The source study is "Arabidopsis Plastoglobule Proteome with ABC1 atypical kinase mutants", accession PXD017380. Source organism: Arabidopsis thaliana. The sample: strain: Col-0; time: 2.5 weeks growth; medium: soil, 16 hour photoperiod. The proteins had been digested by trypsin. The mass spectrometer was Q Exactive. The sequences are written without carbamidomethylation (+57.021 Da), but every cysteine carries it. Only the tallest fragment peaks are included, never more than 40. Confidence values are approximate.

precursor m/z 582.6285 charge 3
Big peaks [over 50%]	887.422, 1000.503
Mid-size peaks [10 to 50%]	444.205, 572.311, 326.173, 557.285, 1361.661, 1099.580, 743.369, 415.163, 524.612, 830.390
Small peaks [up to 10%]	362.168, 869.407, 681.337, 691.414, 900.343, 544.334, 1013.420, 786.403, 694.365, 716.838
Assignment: SSPIDFVIGSWIHCK (0.99)
Modifications: only the fixed ones | Calculated mass: 1744.8607 Da | Precursor error: +1.7 ppm | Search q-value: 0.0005 | Order taken from the database: P3-I4, D5-F6, H13-K15
Peak assignments:
int PID 326.17
y3 444.21
y4 557.29
int PIDFV 572.31
y11²⁺ 681.34
y5 743.37
y13²⁺ 786.40
y6 830.39
y7-H2O 869.41
y7 887.42
y8 1000.50
y9 1099.58
y11 1361.66